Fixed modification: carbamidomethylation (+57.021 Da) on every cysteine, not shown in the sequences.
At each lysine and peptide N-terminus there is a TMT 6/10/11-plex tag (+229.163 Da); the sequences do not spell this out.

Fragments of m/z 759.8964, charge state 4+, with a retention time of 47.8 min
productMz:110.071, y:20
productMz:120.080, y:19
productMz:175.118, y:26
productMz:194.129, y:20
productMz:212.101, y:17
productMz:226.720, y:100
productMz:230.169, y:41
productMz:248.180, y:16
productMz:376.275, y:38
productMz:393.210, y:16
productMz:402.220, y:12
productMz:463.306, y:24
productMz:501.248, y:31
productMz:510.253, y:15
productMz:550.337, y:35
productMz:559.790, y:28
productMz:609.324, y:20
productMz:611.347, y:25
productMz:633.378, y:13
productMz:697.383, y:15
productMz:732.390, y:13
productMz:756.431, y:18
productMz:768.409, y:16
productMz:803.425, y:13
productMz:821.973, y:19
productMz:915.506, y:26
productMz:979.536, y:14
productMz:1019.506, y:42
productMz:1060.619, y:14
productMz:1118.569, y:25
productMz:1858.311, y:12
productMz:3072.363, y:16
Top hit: CLQTASEVVAALSAVNVDPNAM[Oxidation]SSK (0.90)
Calculated monoisotopic mass: 3035.5673 Da | Share of listed intensity explained: 40% | Bond coverage: 9 of 24 | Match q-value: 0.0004
Peak labels: 1019.506 b7, 230.169 tag ion, 376.275 y1, 550.337 y3, 915.506 y7-CH4SO, 1118.569 b8, 463.306 y2, 768.409 y5, 697.383 y4, 803.425 b5, 732.390 b4, 633.378 y4-CH4SO

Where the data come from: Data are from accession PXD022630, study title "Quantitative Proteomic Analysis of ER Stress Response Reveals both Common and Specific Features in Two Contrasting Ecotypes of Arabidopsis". Taxon: Arabidopsis thaliana. Sample conditions: material: whole seedlings. Peptides were produced with trypsin as the protease. Fragmentation was carried out by HCD, with Q Exactive as the instrument.